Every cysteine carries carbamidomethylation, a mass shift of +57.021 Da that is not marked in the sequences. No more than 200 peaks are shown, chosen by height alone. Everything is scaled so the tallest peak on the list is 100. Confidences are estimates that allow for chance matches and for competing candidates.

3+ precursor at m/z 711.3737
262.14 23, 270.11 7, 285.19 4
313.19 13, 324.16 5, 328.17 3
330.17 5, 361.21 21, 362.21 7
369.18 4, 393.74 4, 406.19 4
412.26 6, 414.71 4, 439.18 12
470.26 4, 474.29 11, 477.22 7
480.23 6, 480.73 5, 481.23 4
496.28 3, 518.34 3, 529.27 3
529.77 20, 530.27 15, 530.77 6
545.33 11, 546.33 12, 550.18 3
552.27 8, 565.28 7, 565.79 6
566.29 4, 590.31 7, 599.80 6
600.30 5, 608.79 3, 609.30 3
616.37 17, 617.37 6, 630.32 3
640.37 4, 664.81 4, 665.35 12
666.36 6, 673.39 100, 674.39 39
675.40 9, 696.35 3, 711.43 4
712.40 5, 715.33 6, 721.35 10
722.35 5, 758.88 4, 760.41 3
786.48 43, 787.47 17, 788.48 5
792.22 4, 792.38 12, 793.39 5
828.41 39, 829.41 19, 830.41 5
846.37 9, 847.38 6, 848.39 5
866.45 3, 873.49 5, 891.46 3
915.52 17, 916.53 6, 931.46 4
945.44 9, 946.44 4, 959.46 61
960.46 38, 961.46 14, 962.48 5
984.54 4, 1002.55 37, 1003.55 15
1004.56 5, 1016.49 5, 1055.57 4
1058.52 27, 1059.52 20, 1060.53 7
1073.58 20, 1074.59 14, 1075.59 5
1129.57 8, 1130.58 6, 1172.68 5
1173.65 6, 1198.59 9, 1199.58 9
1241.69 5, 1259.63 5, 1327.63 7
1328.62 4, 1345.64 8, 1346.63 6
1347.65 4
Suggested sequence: LPPEDLYMVASELGAAIVDK via the M+1 peak [fairly confident]
Molecular formula: C96H155N21O31S
Intensity explained: 69%
Backbone bonds with an ion: 14 of 19
Precursor neutral mass: 2131.099 Da (M+1 peak)
Stretches of unproven order: L1-D5, D19-K20
Peaks accounted for:
m/z 262.14: y2
m/z 313.19: int LGAA
m/z 324.16: int PPE
m/z 330.17: int SEL
m/z 361.21: y3
m/z 362.21: y3 isotope
m/z 393.74: y8 2+
m/z 439.18: int PPED
m/z 474.29: y4
m/z 545.33: y5
m/z 546.33: y5 isotope
m/z 552.27: b5
m/z 616.37: y6
m/z 617.37: y6 isotope
m/z 665.35: b6
m/z 666.36: b6 isotope
m/z 673.39: y7
m/z 674.39: y7 isotope
m/z 675.40: y7 2nd isotope
m/z 715.33: int PPEDLY
m/z 786.48: y8
m/z 828.41: b7
m/z 829.41: b7 isotope
m/z 830.41: b7 2nd isotope
m/z 915.52: y9
m/z 916.53: y9 isotope
m/z 931.46: a8
m/z 959.46: b8
m/z 960.46: b8 isotope
m/z 961.46: b8 2nd isotope
m/z 984.54: y10-H2O
m/z 1002.55: y10
m/z 1003.55: y10 isotope
m/z 1055.57: y11-H2O
m/z 1058.52: b9
m/z 1059.52: b9 isotope
m/z 1060.53: b9 2nd isotope
m/z 1073.58: y11
m/z 1074.59: y11 isotope
m/z 1075.59: y11 2nd isotope
m/z 1129.57: b10
m/z 1130.58: b10 isotope
m/z 1198.59: b11-H2O
m/z 1327.63: b12-H2O
m/z 1345.64: b12

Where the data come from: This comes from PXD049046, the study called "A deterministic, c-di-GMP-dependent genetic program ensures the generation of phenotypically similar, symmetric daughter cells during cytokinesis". The sample originates from Myxococcus xanthus. Experimental condition: material: cells; treatment: biotin 100 µM and cephalexin 35 µg/ml; time: 4 h; medium: 1% CTT liquid medium; extract: streptavidin enrichment of biotinylated proteins, on-bead tryptic digest. Peptides were generated by digestion with trypsin. The instrument in this experiment was Orbitrap Exploris 480; ions were fragmented by HCD.